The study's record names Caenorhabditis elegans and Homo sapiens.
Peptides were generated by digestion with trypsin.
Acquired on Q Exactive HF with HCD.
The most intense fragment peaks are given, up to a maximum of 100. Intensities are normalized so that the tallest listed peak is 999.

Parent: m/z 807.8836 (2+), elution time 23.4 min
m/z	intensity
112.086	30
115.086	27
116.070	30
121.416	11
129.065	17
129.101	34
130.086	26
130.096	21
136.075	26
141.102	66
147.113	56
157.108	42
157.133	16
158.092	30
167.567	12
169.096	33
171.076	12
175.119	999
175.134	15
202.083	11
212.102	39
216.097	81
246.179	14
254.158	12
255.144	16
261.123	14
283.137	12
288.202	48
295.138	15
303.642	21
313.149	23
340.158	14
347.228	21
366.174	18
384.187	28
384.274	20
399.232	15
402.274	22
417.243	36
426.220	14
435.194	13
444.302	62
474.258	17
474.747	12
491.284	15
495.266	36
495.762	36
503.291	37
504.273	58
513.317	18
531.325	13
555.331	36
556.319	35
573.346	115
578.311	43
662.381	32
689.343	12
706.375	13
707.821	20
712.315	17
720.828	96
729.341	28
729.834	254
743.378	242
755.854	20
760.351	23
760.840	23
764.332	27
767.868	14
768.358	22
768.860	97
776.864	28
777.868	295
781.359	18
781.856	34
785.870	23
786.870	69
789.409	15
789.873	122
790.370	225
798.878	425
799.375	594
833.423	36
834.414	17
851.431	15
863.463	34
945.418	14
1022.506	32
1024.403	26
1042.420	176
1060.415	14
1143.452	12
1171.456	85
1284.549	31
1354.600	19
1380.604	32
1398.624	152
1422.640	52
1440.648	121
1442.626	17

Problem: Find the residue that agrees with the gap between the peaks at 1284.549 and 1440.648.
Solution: The residue matching the gap of 156.099 is arginine (R), residue mass 156.101.

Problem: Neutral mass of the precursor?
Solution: 1613.753 Da, calculated as (m/z − 1.00728) × 2.

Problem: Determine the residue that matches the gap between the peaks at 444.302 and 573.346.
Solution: It works out to 129.044, which fits glutamate (E) (residue mass 129.043).

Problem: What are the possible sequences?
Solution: TNYNDRYDEIRR
Reliability: very high, 99%

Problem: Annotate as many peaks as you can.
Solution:
immonium R-NH3 112.09
immonium Y 136.08
y1-H2O 157.11
y1-NH3 158.09
y1 175.12
b2 216.10
internal EIR 399.23
y6 2+ 426.22
internal DRY 435.19
y3 444.30
y7-H2O 2+ 495.27
y7-NH3 2+ 495.76
y7 2+ 504.27
y4-H2O 555.33
y4-NH3 556.32
y4 573.35
b11-NH3 2+ 712.32
b11 2+ 720.83
b6 764.33
precursor-H2O 2+ 798.88
precursor-NH3 2+ 799.38
y6-H2O 833.42
y6-NH3 834.41
y6 851.43
b8-H2O 1024.40
b8 1042.42
b9 1171.46
b10 1284.55
b11-H2O 1422.64
b11 1440.65